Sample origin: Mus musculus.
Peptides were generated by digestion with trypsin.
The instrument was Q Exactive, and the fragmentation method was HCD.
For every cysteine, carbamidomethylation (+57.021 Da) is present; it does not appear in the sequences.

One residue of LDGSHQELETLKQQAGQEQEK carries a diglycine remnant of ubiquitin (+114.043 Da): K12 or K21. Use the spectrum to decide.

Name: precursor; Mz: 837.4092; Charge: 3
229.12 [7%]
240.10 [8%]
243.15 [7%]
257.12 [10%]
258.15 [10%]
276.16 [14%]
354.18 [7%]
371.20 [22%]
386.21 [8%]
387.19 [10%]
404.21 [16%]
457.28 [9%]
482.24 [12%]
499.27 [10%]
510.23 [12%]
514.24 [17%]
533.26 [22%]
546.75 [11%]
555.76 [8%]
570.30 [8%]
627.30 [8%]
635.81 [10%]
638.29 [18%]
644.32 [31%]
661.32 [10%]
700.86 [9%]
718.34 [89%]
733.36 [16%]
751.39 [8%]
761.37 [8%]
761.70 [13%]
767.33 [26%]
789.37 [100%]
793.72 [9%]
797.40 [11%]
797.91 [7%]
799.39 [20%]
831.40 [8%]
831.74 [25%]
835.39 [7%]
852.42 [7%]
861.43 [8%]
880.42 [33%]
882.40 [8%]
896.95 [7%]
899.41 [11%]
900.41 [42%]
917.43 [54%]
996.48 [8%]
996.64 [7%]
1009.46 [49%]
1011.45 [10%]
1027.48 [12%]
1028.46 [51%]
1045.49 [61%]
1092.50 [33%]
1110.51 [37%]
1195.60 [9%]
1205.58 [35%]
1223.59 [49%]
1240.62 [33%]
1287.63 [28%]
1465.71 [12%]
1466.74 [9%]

The observation of y6 at 718.34, y7 at 789.37 and y9 at 1045.49 is consistent with K12 and inconsistent with K21. Position of the modification: K12. Written out: LDGSHQELETLK[GG]QQAGQEQEK.

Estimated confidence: firm
Annotation:
b2	229.12
QQ internal	257.12
a3	258.15
y2	276.16
K[GG]Q internal	371.20
y3-H2O	386.21
y3-NH3	387.19
y3	404.21
TLK[GG] internal	457.28
a5	482.24
b5	510.23
y9-H2O(2+)	514.24
y4	533.26
b10-H2O(2+)	546.75
b10(2+)	555.76
K[GG]QQA internal	570.30
y10-NH3(2+)	635.81
b6	638.29
y10(2+)	644.32
y5	661.32
y11(2+)	700.86
y6	718.34
b12(2+)	733.36
y12(2+)	751.39
y19(3+)	761.37
y19(3+) 13C	761.70
b7	767.33
y7	789.37
b13(2+)	797.40
prec-H2O(3+)	831.40
prec-NH3(3+)	831.74
b14-H2O(2+)	852.42
b14(2+)	861.43
b8	880.42
b15(2+)	896.95
y8-H2O	899.41
y8-NH3	900.41
y8	917.43
b9	1009.46
y9-H2O	1027.48
y9-NH3	1028.46
y9	1045.49
b10-H2O	1092.50
b10	1110.51
a11	1195.60
b11-H2O	1205.58
b11	1223.59
y10	1287.63